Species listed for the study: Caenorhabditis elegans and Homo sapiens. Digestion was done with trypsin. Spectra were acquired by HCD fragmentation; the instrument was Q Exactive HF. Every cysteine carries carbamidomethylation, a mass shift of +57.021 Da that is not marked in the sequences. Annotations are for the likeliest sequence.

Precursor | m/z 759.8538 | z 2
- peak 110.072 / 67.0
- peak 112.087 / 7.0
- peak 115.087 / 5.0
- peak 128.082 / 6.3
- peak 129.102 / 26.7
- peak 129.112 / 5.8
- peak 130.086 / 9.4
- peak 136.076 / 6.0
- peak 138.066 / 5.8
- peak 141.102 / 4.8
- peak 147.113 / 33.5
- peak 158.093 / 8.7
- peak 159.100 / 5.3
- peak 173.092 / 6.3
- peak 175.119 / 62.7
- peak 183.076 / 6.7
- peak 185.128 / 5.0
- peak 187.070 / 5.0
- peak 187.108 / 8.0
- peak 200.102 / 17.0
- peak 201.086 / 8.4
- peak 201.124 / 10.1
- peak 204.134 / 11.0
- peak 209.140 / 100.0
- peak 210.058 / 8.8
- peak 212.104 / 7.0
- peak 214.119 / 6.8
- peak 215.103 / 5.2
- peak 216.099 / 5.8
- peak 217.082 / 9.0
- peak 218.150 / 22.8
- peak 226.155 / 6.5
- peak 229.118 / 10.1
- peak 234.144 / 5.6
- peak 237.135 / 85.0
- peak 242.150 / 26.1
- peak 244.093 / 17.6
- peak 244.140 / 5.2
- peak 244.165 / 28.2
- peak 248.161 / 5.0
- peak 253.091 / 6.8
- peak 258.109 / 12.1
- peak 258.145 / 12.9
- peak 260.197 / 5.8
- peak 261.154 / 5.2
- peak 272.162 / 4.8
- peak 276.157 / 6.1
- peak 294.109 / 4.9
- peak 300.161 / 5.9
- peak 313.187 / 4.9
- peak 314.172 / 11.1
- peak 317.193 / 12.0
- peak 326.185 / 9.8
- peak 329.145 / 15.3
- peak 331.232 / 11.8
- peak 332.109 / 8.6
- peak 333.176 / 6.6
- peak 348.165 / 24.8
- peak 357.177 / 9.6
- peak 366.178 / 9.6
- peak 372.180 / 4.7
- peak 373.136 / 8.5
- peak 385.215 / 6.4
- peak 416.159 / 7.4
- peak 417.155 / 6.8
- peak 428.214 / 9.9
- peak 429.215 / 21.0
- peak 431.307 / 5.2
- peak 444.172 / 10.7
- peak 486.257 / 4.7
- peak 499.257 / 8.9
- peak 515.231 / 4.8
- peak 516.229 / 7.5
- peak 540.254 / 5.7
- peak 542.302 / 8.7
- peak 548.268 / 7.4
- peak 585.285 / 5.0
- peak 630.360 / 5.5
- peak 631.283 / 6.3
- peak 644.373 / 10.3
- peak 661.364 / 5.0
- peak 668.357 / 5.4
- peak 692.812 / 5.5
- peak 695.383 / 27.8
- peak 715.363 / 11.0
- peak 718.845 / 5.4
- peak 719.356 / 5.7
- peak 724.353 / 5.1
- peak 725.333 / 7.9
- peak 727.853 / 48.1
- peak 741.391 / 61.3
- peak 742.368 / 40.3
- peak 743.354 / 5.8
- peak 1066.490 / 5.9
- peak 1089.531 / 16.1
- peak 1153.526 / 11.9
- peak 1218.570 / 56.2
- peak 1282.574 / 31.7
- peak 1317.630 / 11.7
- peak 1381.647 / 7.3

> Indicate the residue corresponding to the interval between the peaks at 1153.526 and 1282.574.
gap=129.048; residue=glutamate (E); residue mass=129.043

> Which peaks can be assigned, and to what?
- y1, 175.119
- y6, 661.364
- y10, 1066.490
- y11, 1153.526
- y12, 1282.574
- y13, 1381.647
- b2, 237.135
- b3, 366.178
- y1-NH3, 158.093
- y11-CH4SO, 1089.531
- y12-CH4SO, 1218.570
- b3-H2O, 348.165
- a2, 209.140
- parent-CH4SO²⁺, 727.853
- imm H, 110.072
- imm R-NH3, 112.087
- imm R, 129.112

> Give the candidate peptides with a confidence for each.
1) HVESSGNM(+15.99)LSNTAR (0.99)